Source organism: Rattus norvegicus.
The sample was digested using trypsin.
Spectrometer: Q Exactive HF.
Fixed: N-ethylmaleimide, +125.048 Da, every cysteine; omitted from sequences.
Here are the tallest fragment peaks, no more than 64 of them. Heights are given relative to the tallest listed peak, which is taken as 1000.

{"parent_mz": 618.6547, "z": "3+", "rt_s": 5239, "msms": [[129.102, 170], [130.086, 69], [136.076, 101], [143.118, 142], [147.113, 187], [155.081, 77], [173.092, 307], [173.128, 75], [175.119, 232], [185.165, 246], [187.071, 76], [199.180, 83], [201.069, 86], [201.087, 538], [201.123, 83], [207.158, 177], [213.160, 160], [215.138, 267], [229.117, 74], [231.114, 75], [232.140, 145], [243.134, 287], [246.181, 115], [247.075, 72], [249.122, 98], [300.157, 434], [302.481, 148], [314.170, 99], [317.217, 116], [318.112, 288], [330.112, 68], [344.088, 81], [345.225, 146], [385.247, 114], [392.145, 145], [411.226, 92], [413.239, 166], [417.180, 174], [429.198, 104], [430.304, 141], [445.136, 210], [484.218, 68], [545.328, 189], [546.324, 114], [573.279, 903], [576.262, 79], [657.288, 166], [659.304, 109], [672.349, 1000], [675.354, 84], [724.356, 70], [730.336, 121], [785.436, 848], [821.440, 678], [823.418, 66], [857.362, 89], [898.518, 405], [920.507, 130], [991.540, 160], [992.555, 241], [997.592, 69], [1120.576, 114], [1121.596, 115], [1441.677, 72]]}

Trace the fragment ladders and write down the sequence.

At charge 3+, a precursor m/z of 618.6547 gives a neutral mass of 1852.942 Da.

We read the y series from the C-terminus, starting from water plus a proton (19.018):
y1 175.119: +156.101 = R
y2 232.140: +57.021 = G
y3 345.225: +113.085 = L/I
y4 573.279: +228.054 = C(+125.05)
y5 672.349: +99.070 = V
y6 785.436: +113.087 = L/I
y7 898.518: +113.082 = L/I
y8 997.592: +99.074 = V
Step from the final y ion to the whole peptide (MH+): 856.36 = a gap that this step does not resolve

The b ladder begins at 1.007 (a proton) and is read from the N-terminus:
b2 201.087: +200.080 = possibly A + E (order not shown)
b3 300.157: +99.070 = V
b4 413.239: +113.082 = L/I
b? 857.362: +444.123 = a gap that this step does not resolve

Putting the steps together: <gap 200.080>VL<gap 444.123>VLLVCLGR. This is not a full sequence. Mass does not tell L from I, so L stands for either.

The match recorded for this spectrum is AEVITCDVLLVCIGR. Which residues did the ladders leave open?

AE weighs 200.080, for the gap of 200.080.
TC(nem)D weighs 444.131, for the gap of 444.123.
The peptide's calculated mass is 1852.943 Da.

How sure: 99%
Assignments:
mz,ion
173.092,a2
175.119,y1
185.165,internal VI-CO
201.087,b2
201.123,internal EV-CO
213.160,internal VI
215.138,internal IT
229.117,internal EV
232.140,y2
300.157,b3
330.112,internal TC
344.088,internal CD
345.225,y3
385.247,a4
413.239,b4
445.136,internal TCD
573.279,y4
672.349,y5
785.436,y6
857.362,b7
898.518,y7
997.592,y8